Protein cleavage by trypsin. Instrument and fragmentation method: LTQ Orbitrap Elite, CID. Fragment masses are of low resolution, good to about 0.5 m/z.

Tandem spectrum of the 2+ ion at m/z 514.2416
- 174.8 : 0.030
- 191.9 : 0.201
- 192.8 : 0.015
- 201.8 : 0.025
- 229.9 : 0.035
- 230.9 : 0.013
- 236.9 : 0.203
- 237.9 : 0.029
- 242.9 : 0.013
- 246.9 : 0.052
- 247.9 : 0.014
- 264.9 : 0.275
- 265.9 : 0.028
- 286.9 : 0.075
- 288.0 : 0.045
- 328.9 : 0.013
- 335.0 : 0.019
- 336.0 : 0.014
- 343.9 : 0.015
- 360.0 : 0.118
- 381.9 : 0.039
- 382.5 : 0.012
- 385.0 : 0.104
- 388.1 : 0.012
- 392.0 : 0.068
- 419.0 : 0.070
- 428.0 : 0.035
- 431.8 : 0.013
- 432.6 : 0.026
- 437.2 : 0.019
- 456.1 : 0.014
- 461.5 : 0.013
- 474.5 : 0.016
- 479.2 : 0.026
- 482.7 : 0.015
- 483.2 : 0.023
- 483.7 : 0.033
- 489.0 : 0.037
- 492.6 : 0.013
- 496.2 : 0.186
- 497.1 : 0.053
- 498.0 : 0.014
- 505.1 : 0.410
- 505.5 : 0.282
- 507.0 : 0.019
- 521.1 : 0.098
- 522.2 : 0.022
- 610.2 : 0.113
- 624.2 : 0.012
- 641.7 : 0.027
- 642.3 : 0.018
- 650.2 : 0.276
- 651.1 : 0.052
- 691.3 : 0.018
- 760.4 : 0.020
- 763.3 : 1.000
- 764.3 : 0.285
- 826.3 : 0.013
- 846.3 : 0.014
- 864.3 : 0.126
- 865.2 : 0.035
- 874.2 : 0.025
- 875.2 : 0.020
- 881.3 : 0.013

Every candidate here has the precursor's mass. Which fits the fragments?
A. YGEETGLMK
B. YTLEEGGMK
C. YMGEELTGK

B, YTLEEGGMK. Ion types: b and y; matched: 4 for A, 11 for B and 4 for C.

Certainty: 99%
Assignments: a2 = 236.9; b2 = 264.9; b3-H2O = 360.0; y4 = 392.0; y8++ = 432.6; a4 = 479.2; precursor-H2O++ = 505.1; y5 = 521.1; y5 13C = 522.2; y6 = 650.2; y6 13C = 651.1; y7 = 763.3; y7 13C = 764.3; y8 = 864.3; y8 13C = 865.2